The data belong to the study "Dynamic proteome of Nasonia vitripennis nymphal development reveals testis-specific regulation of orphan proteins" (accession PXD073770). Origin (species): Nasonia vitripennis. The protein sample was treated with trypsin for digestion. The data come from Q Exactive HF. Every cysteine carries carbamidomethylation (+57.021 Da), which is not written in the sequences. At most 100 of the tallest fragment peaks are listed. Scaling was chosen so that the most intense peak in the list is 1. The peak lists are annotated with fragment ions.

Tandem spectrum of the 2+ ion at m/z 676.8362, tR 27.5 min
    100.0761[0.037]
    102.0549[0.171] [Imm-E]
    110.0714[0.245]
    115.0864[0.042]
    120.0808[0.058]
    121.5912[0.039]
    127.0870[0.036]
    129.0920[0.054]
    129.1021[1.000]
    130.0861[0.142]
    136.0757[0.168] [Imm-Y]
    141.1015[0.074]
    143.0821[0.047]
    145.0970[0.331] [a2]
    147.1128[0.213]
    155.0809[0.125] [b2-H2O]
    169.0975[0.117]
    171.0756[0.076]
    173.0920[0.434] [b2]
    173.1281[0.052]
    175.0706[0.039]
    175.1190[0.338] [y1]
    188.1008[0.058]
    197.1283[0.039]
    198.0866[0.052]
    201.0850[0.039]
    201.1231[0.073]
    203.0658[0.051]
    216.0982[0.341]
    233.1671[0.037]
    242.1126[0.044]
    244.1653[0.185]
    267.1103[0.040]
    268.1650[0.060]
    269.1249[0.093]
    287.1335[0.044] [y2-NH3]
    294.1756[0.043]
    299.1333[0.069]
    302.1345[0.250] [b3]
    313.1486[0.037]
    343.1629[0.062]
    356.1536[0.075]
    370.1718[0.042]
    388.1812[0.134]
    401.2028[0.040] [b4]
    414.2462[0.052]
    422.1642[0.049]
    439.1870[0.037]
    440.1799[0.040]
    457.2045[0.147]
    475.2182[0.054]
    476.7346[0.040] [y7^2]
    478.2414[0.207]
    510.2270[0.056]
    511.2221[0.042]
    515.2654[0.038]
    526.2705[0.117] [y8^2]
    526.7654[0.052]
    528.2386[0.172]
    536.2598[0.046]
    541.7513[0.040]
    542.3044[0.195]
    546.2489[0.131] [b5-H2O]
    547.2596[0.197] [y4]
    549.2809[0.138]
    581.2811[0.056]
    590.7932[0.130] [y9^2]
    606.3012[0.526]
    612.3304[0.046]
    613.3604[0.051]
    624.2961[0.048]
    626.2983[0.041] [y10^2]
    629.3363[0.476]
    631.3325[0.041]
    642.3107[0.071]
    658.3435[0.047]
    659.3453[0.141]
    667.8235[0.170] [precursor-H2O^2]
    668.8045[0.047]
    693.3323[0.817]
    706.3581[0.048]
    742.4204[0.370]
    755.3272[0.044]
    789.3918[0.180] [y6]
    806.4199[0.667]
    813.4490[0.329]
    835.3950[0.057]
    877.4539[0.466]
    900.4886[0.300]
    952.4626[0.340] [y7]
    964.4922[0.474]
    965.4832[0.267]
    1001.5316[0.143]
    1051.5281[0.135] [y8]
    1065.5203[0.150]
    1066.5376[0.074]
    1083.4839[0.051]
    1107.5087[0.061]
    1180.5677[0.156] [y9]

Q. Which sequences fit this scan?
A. TAEVYNKGWER
Assignment confidence: highly likely
Likely interfering peptide: ATNTSALSGAGVM(+15.99)R (2+, m/z 676.34): b4 = 388.1812, y4 = 478.2414, y5 = 549.2809, y6 = 606.3012, y7 = 693.3323, y8 = 806.4199, y9 = 877.4539, y10 = 964.4922